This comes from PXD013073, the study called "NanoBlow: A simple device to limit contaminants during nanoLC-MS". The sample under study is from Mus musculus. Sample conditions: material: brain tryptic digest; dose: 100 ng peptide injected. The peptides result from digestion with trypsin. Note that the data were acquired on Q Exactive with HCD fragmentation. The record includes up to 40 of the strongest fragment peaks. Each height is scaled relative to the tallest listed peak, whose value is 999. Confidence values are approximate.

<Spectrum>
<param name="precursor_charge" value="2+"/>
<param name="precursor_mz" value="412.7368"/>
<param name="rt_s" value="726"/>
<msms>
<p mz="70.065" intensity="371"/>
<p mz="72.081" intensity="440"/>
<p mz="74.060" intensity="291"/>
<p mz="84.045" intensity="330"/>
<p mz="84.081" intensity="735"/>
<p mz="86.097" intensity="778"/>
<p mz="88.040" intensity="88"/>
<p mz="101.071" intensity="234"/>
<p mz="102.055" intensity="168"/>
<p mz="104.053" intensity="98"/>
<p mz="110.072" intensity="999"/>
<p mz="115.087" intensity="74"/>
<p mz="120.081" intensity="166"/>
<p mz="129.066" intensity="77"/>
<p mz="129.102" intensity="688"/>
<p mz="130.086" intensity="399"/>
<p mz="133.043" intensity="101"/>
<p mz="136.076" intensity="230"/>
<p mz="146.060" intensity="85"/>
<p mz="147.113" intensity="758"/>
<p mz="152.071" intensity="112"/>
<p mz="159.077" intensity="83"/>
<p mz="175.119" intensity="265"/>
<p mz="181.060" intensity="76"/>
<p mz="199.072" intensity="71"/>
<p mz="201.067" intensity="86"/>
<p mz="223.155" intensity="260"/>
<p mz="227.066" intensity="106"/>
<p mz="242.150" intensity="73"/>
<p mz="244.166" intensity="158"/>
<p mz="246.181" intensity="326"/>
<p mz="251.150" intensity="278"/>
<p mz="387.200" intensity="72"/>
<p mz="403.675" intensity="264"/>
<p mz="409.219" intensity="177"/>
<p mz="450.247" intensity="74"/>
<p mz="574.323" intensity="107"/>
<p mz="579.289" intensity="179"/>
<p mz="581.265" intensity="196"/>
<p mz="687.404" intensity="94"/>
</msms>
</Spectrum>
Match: HLQAEVK
ID confidence: 0.99
Alternative assignments: none
Modified residues: none
Formula: C36H61N11O11
Calculated mass: 823.4552 Da
Precursor mass error: +4.7 ppm
Matched intensity: 68%
Residues whose order the peaks leave open: Q3-A4
Peak identities: 72.081 -> immonium V; 84.045 -> immonium E-H2O; 84.081 -> immonium K-NH3; 86.097 -> immonium L/I; 101.071 -> immonium Q; 102.055 -> immonium E; 110.072 -> immonium H; 129.102 -> y1-H2O+; 130.086 -> y1-NH3+; 147.113 -> y1+; 223.155 -> a2+; 242.150 -> internal-LQ; 246.181 -> y2+; 251.150 -> b2+; 450.247 -> b4+; 574.323 -> y5+; 579.289 -> b5+; 687.404 -> y6+